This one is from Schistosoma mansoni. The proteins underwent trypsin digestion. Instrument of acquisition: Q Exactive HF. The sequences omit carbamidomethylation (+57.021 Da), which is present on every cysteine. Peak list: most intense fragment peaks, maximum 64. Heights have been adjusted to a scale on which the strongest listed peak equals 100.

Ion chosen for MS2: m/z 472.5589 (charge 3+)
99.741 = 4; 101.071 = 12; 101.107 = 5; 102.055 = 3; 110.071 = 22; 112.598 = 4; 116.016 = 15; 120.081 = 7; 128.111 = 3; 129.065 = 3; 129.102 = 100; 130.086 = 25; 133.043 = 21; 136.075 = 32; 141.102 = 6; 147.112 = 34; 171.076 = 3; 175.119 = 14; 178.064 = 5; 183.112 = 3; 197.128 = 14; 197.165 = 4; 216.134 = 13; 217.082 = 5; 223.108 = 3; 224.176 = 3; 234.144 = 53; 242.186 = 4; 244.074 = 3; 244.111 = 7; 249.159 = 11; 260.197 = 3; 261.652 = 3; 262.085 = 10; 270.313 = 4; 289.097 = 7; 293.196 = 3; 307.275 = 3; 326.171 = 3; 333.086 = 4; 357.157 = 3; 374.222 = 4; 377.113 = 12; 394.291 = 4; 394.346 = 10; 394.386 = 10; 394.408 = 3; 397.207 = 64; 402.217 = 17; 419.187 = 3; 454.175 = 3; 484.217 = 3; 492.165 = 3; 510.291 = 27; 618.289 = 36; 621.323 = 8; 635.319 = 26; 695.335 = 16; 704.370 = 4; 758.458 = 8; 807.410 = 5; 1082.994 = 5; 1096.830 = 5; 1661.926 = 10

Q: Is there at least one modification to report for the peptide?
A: No reportable modification.

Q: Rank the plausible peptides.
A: KICTDCQIYSK
Estimated probability: 0.99
Other contenders: -

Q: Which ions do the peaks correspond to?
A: y1 (147.112); y2 (234.144); y3 (397.207); y4 (510.291); b2 (242.186); b3 (402.217); b5 (618.289); y1-H2O (129.102); y1-NH3 (130.086); y2-H2O (216.134); y5-NH3 (621.323); b2-H2O (224.176); a1 (101.107); a3 (374.222); internal TD (217.082); internal CT-H2O (244.074); internal CT (262.085); internal CQ (289.097); internal CTD (377.113); immonium Q (101.071); immonium C(cam) (133.043); immonium Y (136.075)

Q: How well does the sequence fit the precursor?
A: Since the calculated m/z is 472.5601, the error works out to -2.5 ppm.

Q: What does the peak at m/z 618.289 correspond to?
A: The ion at m/z 618.289 is b5, corresponding to the first 5 residues (KICTD), charge 1+.

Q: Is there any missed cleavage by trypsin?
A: Cleavage did not occur after K1; the total is 1.